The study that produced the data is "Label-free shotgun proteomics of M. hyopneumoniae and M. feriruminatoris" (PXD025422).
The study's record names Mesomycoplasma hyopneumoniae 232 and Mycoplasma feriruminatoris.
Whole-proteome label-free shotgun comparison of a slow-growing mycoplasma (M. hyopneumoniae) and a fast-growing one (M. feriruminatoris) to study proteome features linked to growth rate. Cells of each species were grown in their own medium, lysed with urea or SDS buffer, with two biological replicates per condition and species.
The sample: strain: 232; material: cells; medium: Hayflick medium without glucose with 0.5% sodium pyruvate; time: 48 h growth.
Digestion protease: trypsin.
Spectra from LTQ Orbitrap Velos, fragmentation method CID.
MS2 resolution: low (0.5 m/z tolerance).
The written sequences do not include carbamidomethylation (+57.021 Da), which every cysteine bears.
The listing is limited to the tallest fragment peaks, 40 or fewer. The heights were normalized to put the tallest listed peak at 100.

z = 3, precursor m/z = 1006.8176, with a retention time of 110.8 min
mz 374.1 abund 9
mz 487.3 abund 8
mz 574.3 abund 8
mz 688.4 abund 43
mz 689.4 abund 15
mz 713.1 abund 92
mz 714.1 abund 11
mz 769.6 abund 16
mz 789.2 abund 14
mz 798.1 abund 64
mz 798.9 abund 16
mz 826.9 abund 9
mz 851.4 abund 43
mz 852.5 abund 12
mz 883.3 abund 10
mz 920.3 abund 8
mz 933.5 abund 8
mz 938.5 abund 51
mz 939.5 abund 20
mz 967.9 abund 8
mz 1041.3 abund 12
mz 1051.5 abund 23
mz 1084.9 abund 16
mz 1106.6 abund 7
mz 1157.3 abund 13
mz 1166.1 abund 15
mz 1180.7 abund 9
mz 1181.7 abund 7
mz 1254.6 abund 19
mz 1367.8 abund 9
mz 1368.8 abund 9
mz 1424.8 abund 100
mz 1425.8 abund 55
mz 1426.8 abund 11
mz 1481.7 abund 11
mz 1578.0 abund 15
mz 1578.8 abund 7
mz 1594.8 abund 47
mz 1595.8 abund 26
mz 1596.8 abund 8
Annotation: {"688.4": "y6", "851.4": "y7 +Y", "938.5": "y8 +S", "1051.5": "y9 +I", "1180.7": "y10 +E", "1424.8": "y12 +PF", "713.1": "y12^2+", "769.6": "y13^2+ +I", "826.9": "y14^2+ +N", "883.3": "y15^2+ +I", "933.5": "b8", "1254.6": "b11 +SSF", "1367.8": "b12 +I", "1481.7": "b13 +N", "1594.8": "b14 +I", "798.1": "b14^2+", "920.3": "b16^2+ +PF", "1041.3": "b18^2+ +EI", "1084.9": "b19^2+ +S", "1166.1": "b20^2+ +Y", "574.3": "y5-NH3", "789.2": "b14-H2O^2+", "1157.3": "b20-H2O^2+", "689.4": "y6 iso1", "852.5": "y7 iso1", "939.5": "y8 iso1", "1181.7": "y10 iso1", "1368.8": "b12 iso1", "1425.8": "y12 iso1", "1595.8": "b14 iso1"}
Peptide: INFNSDQNSSFINIPFEISYPLDSEK (probable)
Elemental formula: C136H200N32O46 | Calculated mass: 3017.4294 Da | Matched intensity: 89% | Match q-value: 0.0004 | Protein match: P95 outer membrane protein (P95, Q601C2) | Protein's organism: Mesomycoplasma hyopneumoniae | Measured neutral mass: 3017.431 Da | Order not shown by the fragments: I1-N8, S9-F11, P15-F16, P21-K26